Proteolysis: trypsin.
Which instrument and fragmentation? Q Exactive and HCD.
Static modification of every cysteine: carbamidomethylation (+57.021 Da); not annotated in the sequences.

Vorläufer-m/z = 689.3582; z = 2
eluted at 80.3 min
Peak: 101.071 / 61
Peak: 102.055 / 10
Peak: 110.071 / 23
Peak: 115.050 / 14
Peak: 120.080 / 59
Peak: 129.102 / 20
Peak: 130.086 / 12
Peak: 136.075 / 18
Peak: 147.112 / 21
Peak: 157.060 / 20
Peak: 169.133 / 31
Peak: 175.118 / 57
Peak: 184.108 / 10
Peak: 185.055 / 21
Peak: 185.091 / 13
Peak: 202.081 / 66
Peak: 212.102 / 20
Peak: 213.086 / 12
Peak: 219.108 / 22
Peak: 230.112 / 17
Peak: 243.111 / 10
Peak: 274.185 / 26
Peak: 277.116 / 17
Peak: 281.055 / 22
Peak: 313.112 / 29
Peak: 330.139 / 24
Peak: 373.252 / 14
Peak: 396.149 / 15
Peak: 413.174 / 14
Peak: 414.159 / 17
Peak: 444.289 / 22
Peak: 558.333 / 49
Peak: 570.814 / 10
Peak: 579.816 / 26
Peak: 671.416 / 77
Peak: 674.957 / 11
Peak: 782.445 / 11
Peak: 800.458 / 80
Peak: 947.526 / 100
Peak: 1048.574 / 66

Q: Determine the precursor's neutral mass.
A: The m/z less the proton mass (1.00728), all multiplied by 2, is 1376.702 Da.

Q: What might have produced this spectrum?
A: SNQTFELNAVVR
Probability: 99%

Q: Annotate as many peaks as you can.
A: 175.118 -> y1; 274.185 -> y2; 373.252 -> y3; 444.289 -> y4; 558.333 -> y5; 671.416 -> y6; 800.458 -> y7; 947.526 -> y8; 1048.574 -> y9; 202.081 -> b2; 330.139 -> b3; 782.445 -> y7-18; 579.816 -> y10-18(2+); 185.055 -> b2-17; 313.112 -> b3-17; 413.174 -> b4-18; 414.159 -> b4-17; 212.102 -> int. QT-18; 230.112 -> int. QT; 277.116 -> int. FE; 101.071 -> immonium Q; 102.055 -> immonium E; 120.080 -> immonium F

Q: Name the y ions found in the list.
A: y1, y2, y3, y4, y5, y6, y7, y8 and y9.